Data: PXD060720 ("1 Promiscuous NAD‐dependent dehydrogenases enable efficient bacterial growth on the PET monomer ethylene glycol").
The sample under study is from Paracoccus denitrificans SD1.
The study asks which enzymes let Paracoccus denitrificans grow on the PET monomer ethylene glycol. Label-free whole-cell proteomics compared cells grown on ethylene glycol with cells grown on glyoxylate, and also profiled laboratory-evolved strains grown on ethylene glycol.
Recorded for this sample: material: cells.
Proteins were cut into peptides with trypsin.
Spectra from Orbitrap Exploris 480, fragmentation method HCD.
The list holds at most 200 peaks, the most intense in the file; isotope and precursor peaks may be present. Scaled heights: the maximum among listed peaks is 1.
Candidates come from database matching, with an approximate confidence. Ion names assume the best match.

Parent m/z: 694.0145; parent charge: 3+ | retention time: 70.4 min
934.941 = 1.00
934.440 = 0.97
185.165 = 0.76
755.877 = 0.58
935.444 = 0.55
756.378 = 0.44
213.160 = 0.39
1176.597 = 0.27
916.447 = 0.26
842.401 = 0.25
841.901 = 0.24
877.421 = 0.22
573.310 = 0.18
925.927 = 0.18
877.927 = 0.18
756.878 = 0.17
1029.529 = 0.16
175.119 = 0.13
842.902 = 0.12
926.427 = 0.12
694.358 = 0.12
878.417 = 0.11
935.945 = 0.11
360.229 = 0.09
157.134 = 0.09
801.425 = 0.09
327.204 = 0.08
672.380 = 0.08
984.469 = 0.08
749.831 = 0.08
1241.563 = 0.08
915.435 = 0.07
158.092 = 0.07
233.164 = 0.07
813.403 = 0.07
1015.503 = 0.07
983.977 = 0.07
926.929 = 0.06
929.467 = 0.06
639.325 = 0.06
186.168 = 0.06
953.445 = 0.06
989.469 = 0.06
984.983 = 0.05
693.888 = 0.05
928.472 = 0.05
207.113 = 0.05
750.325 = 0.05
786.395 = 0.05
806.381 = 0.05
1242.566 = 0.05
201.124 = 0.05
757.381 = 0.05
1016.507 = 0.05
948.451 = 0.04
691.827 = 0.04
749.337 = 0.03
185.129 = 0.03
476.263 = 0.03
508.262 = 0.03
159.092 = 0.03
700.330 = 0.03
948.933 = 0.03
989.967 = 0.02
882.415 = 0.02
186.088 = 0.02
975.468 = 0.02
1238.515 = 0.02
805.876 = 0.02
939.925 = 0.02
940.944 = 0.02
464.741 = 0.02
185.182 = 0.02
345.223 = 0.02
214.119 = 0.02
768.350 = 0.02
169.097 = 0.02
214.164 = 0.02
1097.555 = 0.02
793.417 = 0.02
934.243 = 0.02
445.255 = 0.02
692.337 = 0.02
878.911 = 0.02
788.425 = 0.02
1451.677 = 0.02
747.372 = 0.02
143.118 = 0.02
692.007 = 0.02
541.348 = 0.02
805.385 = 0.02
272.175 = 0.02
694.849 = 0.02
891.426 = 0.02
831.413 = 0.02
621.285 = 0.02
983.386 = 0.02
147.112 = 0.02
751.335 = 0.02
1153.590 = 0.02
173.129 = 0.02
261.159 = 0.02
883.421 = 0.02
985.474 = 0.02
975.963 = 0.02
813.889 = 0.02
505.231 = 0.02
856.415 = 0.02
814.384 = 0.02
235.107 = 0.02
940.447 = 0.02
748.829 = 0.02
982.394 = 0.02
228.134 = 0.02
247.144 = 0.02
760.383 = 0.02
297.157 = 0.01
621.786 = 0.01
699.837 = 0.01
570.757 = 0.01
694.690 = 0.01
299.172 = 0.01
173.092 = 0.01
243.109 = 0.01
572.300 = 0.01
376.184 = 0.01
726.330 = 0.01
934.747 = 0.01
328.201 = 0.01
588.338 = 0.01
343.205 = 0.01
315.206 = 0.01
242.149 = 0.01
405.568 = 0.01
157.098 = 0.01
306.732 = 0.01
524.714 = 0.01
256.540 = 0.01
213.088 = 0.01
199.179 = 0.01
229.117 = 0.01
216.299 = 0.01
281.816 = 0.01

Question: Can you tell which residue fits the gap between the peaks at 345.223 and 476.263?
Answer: Observed 131.040, residue mass 131.040, matched to methionine (M).

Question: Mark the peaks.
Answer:
  175.119 y1 +R
  345.223 y3 +LG
  476.263 y4 +M
  639.325 y5 +Y
  786.395 y6 +F
  915.435 y7 +E
  1241.563 y10 +PND
  621.285 y10 2+
  755.877 y12 2+ +IR
  813.403 y13 2+ +D
  841.901 y14 2+ +G
  877.421 y15 2+ +A
  934.440 y16 2+ +N
  983.977 y17 2+ +V
  213.160 b2 +LV
  327.204 b3 +N
  158.092 y1-NH3
  328.201 y3-NH3
  747.372 y12-NH3 2+
  925.927 y16-NH3 2+
  975.468 y17-NH3 2+
  916.447 b16-NH3 2+
  185.165 a2
  186.088 internal-NA
  201.124 internal-DI-CO
  214.119 internal-VN
  229.117 internal-DI
  243.109 internal-NAG
  186.168 a2 iso1
  214.164 b2 iso1
  621.786 y10 2+ iso1
  756.378 y12 2+ iso1
  756.878 y12 2+ iso2
  757.381 y12 2+ iso3
  842.401 y14 2+ iso1
  842.902 y14 2+ iso2
  877.927 y15 2+ iso1
  926.427 y16-NH3 2+ iso1
  926.929 y16-NH3 2+ iso2
  934.941 y16 2+ iso1
  935.444 y16 2+ iso2
  935.945 y16 2+ iso3
  975.963 y17-NH3 2+ iso1
  1242.566 y10 iso1

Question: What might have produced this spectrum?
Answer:
1) LVNAGDIRPNDEFYMLGR (near certain)
Likely interfering peptide: IVFLDEVGAGVNR/2 at m/z 694.88, with b3 360.229, y4 445.255, y6 573.310, b5 588.338, y7 672.380, y8 801.425, y10 1029.529, y11 1176.597